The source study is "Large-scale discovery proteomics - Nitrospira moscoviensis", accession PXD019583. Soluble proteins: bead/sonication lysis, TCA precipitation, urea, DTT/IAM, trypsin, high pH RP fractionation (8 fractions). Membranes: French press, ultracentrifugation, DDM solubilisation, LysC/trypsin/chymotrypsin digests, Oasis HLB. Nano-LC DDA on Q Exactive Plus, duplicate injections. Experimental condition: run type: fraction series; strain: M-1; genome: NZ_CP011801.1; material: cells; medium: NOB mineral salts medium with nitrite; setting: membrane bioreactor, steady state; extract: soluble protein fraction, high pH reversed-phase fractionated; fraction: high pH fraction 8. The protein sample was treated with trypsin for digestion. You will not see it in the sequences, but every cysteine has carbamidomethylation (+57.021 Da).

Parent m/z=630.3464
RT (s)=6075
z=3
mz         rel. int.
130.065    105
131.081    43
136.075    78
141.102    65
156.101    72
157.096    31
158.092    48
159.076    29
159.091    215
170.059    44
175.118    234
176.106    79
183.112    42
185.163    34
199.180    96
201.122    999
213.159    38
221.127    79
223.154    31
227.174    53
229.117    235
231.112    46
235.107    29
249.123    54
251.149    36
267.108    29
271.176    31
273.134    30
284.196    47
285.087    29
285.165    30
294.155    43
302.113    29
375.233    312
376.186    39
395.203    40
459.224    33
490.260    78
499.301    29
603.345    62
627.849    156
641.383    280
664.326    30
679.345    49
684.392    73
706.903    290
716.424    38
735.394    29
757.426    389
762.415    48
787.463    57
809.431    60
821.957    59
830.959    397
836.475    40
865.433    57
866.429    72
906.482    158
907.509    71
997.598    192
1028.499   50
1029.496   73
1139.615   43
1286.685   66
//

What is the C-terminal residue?
Arginine (R).

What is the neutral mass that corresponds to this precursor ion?
Neutral mass: 1888.017 Da; formula: (m/z − 1.00728) × 3.

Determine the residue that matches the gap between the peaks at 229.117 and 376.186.
The residue mass of phenylalanine (F) is 147.068, which matches the gap of 147.069.

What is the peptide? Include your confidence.
* DIFTMGARPIALLDSLR | 99%

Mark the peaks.
158.09: y1-NH3
175.12: y1
199.18: LL-CO internal
201.12: a2
221.13: FT-CO internal
227.17: LL internal
229.12: b2
231.11: FT-H2O internal
249.12: FT internal
271.18: y2-NH3
285.17: GAR internal
375.23: y3
376.19: b3
459.22: b4-H2O
490.26: y4
499.30: y9++
603.35: y5
641.38: y12++
706.90: y13++
716.42: y6
757.43: y14++
787.46: y7
821.96: y15-H2O++
830.96: y15++
997.60: y9
1286.69: b12

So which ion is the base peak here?
Peak at m/z 201.122, assigned a2: the first 2 residues (DI), charge 1+, minus CO.